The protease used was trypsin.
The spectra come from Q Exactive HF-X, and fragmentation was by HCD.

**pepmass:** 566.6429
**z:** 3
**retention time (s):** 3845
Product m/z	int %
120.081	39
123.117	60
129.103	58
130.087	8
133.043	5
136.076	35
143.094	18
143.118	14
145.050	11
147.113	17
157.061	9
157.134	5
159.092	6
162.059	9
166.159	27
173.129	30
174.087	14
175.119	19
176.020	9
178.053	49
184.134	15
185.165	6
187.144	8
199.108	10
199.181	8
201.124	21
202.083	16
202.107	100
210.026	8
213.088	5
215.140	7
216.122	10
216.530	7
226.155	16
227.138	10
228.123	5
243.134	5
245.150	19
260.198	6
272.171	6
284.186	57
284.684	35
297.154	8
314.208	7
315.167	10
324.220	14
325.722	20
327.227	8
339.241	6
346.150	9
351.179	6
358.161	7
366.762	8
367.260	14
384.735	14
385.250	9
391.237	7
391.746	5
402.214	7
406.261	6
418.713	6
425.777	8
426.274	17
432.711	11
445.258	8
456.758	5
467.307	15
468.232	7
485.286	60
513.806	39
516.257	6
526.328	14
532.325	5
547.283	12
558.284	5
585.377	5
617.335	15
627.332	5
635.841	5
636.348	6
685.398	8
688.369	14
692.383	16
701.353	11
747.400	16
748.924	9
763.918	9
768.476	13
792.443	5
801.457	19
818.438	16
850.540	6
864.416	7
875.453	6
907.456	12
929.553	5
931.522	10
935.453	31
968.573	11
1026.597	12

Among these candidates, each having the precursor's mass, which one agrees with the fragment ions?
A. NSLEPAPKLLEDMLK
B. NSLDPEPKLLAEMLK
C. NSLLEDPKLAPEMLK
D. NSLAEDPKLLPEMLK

The answer is C. Matched b and y ion counts: 8 for A, 8 for B, 15 for C and 9 for D.

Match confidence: 99%
Peak labels:
129.103: y1-18
130.087: y1-17
147.113: y1
174.087: a2
202.083: b2
260.198: y2
297.154: b3-18
315.167: b3
391.237: y3
513.806: y9(2+)
617.335: y5
627.332: y11-17(2+)
635.841: y11(2+)
636.348: y11(2+) iso1
688.369: y6
692.383: y12(2+)
748.924: y13(2+)
792.443: y14(2+)
801.457: y7
929.553: y8
1026.597: y9
Further peaks fit a co-eluting peptide: SIIASIVSDAR (2+), giving y1 175.119, b2 201.124, b3 314.208, y5 547.283, y7 747.400, y8 818.438, y9 931.522